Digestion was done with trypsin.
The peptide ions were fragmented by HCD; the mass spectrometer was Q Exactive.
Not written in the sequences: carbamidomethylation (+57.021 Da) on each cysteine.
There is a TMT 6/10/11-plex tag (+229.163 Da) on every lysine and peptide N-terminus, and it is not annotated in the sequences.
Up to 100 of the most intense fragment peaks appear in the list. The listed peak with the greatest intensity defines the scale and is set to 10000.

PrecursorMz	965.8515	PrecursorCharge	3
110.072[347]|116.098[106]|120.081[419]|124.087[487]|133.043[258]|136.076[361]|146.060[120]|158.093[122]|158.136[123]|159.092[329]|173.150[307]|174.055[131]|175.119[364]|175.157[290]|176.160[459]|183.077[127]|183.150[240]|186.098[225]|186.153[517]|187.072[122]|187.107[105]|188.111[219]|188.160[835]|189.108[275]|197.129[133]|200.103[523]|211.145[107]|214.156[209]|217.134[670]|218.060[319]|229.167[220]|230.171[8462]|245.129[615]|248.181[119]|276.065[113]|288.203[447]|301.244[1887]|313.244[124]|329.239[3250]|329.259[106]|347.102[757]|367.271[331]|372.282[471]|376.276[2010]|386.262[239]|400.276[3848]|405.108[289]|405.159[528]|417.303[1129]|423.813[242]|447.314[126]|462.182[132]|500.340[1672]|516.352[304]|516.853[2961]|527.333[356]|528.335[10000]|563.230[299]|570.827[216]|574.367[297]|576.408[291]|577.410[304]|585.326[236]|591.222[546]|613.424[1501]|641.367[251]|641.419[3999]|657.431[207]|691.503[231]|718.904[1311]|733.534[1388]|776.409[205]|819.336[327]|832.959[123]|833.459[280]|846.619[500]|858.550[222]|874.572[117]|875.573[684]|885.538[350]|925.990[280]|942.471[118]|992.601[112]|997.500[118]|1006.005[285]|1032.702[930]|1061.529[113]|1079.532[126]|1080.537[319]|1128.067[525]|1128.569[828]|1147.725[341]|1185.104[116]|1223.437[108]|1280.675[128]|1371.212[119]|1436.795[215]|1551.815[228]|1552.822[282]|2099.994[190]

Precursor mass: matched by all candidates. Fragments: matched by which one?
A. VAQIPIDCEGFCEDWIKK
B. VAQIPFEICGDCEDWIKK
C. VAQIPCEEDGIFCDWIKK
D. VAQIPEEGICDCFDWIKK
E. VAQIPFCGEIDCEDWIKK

E, namely VAQIPFCGEIDCEDWIKK.

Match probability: 99%
Matched peaks: b3 528.335, cleaved tag 230.171, b4 641.419, b2 400.276, b1 329.239, y4++ 516.853, y1 376.276, a1 301.244, a3 500.340, a4 613.424, y2 733.534, y7++ 718.904, y4 1032.702, y14++ 13C 1128.569, int. CGE 347.102, int. PF-CO 217.134, int. PF 245.129, int. PFCGE 591.222, int. PFC 405.159, y14++ 1128.067, int. AQ 200.103, y3 846.619, a2 372.282, F immonium 120.081, b6 885.538, y5 1147.725, y2++ 367.271, W immonium 159.092, int. CG 218.060, y5++ 574.367, int. DCE 405.108, y12++ 1006.005, y8 13C 1552.822, y11++ 925.990, C(cam) immonium 133.043, y3++ 423.813, int. IP-CO 183.150, y8 1551.815, y7 1436.795, int. WIK 657.431, y8++ 776.409, int. PFCG 462.182, y13++ 1079.532, y9++ 832.959, int. GE 187.072, y12-NH3++ 997.500, int. DC 276.065, int. IP 211.145